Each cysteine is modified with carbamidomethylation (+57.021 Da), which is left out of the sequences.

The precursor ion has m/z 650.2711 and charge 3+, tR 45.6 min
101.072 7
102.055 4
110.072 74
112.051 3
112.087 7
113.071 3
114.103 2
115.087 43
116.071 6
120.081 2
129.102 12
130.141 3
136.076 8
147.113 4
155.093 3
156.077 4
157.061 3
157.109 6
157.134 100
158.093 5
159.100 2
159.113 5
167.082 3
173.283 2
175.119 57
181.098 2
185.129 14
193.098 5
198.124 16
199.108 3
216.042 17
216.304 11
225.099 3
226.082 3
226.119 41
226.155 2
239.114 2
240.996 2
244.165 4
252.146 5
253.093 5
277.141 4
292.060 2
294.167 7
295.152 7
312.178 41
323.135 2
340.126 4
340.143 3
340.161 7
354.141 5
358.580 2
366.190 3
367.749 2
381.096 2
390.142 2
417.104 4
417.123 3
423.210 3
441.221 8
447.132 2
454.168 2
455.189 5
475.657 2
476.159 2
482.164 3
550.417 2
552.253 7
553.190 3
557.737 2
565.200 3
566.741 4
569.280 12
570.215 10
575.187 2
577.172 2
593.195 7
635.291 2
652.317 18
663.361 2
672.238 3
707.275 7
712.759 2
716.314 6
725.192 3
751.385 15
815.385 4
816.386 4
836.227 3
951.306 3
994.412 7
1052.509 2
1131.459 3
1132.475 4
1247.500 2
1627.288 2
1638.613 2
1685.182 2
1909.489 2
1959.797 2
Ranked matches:
1) ALPQNDDHY(+79.97)VM(+15.99)QEHR [0.99]
Modifications: phosphorylation on Y9 and oxidation on M11
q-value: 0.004
Protein: Activated CDC42 kinase 1 (Tnk2, O54967)
Organism: Mus musculus
Neutral mass: 1947.791 Da
Order not fixed by the main ion series: A1-L2, P3-Y9
Fragment ions: 101.072 is imm(Q) | 102.055 is imm(E) | 110.072 is imm(H) | 112.087 is imm(R-NH3) | 136.076 is imm(Y) | 157.109 is y1-H2O | 157.134 is a2 | 158.093 is y1-NH3 | 175.119 is y1 | 185.129 is b2 | 198.124 is int(PQ-CO) | 216.042 is imm(Y(ph)) | 225.099 is int(DH-CO) | 226.119 is int(PQ) | 253.093 is int(DH) | 294.167 is y2-H2O | 295.152 is y2-NH3 | 312.178 is y2 | 340.161 is int(PQN) | 381.096 is int(HY(+79.97)) | 423.210 is y3-H2O | 441.221 is y3 | 455.189 is int(PQND) | 482.164 is int(NDDH) | 552.253 is y4-NH3 | 569.280 is y4 | 570.215 is int(PQNDD) | 652.317 is y5-CH4SO | 707.275 is int(PQNDDH) | 716.314 is y5 | 751.385 is y6-CH4SO | 815.385 is y6 | 816.386 is y6 13C | 994.412 is y7-CH4SO

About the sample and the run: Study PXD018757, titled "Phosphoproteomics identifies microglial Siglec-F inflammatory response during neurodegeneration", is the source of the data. The biological material was derived from Mus musculus. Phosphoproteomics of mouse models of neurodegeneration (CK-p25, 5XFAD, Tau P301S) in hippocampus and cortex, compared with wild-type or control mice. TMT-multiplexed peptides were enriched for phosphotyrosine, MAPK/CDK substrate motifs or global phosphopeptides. Conditions of this sample: method: TMT labelled, phosphopeptide enrichment, LC-MS/MS; extract: phosphotyrosine enrichment. Proteolysis was carried out with trypsin. MS2 fragmentation method: HCD.